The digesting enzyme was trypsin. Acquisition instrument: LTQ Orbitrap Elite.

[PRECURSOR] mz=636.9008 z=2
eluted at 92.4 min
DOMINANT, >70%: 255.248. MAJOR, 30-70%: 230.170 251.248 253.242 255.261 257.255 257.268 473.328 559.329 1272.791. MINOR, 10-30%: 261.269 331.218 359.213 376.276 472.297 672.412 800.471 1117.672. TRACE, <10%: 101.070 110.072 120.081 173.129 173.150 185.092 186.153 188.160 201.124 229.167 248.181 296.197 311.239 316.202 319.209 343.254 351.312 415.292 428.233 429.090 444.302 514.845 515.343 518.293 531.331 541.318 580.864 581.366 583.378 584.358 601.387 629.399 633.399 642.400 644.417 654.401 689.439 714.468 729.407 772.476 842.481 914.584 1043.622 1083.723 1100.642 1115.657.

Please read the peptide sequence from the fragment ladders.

Precursor m/z = 636.9008, charge = 2+, neutral mass = 1271.787 Da.

Reading from the C-terminal end, the y series starts at water plus a proton (19.018):
y1 376.276: +357.258 = K(+229.16)
y2 473.328: +97.052 = P
y3 601.387: +128.059 = Q
y4 714.468: +113.081 = L/I
y6 914.584: +200.116 = tentatively L/I + S, or T + V, order unknown
Step from the last y ion to MH+: 358.21 = E with the terminal +229.16

b series, reading in from the N-terminus, initial value a proton (1.007):
b1 359.213: +358.206 = E with the terminal +229.16
b2 472.297: +113.084 = L/I
b3 559.329: +87.032 = S
b4 672.412: +113.083 = L/I
b5 800.471: +128.059 = Q
Spacing between the final b ion and MH+ minus water: 454.31 = tentatively K(+229.16) + P, order unknown

The assignment is (+229.16)-ELSLQPK(+229.16), and calculation gives its mass as 1271.785 Da. Note that the steps do not separate L from I.

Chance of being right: 99%
Peaks accounted for: 101.07 (imm Q); 230.17 (intact tag); 331.22 (a1); 359.21 (b1); 376.28 (y1); 444.30 (a2); 472.30 (b2); 473.33 (y2); 531.33 (a3); 541.32 (b3-18); 559.33 (b3); 583.38 (y3-18); 584.36 (y3-17); 601.39 (y3); 644.42 (a4); 654.40 (b4-18); 672.41 (b4); 714.47 (y4); 772.48 (a5); 800.47 (b5); 914.58 (y6); 1272.79 (precursor)